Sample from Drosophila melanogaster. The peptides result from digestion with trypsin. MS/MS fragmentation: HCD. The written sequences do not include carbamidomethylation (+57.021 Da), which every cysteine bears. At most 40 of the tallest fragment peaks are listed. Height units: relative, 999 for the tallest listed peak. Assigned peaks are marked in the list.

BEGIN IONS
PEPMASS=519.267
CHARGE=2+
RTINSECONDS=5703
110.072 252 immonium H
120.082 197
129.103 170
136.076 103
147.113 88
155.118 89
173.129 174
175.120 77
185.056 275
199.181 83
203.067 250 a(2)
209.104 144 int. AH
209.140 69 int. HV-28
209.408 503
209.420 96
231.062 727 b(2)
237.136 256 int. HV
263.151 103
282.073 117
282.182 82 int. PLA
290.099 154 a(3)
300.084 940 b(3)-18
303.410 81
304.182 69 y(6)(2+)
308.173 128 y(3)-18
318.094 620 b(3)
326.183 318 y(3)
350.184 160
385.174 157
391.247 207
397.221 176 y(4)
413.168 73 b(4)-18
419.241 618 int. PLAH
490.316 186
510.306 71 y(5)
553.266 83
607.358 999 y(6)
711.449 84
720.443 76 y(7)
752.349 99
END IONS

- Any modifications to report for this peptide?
  None.

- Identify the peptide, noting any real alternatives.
  DDSLPLAHVA (confidence 99%)

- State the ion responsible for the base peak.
  m/z 607.358 is due to y(6), that is, the last 6 residues (PLAHVA), charge 1+.